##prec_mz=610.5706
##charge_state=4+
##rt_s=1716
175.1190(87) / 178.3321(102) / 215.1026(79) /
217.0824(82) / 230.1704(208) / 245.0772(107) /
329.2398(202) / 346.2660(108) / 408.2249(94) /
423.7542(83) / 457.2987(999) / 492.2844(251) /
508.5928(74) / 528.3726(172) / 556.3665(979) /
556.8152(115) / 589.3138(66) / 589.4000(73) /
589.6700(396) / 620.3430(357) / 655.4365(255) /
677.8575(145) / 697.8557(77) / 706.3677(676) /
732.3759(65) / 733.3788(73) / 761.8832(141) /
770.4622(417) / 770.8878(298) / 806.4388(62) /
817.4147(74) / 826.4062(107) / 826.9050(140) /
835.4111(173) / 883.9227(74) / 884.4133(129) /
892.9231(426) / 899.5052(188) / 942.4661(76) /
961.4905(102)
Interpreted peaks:
y1 +R 175.1190
y3 +GK[+229.1629] 589.4000
y5 2+ +QE 423.7542
y6 2+ +H 492.2844
y8 2+ +QQ 620.3430
y9 2+ +D 677.8575
y10 2+ +G 706.3677
y11 2+ +E 770.8878
y12 2+ +E 835.4111
y13 2+ +D 892.9231
y14 2+ +V 942.4661
b1 +[+229.1629]-V 329.2398
b2 +Q 457.2987
b3 +V 556.3665
b4 +V 655.4365
b5 +D 770.4622
b6 +E 899.5052
y10-NH3 2+ 697.8557
y11-H2O 2+ 761.8832
y12-H2O 2+ 826.4062
y12-NH3 2+ 826.9050
y13-H2O 2+ 883.9227
y13-NH3 2+ 884.4133
a3 528.3726
internal-VD 215.1026
internal-DE-CO 217.0824
internal-DE 245.0772
whole tag 230.1704
Proposed sequence: [+229.1629]-VQVVDEEGDQQHQEGK[+229.1629]R, probability 99%
Mods: a TMT 6/10/11-plex tag on the N-terminus and a TMT 6/10/11-plex tag on K16
Elemental formula: C96[13C]8H169N29[15N]2O36
Calculated mass: 2438.2556 Da
Mass error: -0.9 ppm
Cleavages seen: 13 of 16
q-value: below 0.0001

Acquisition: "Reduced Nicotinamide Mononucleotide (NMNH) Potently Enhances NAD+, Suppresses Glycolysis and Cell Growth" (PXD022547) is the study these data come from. The sample was sourced from Homo sapiens. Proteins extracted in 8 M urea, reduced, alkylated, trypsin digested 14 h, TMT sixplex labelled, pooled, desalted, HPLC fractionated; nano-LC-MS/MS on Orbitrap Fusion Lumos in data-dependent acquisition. Recorded for this sample: material: cultured cells. Digestion enzyme: trypsin. Fragmentation: HCD; instrument: Orbitrap Fusion Lumos.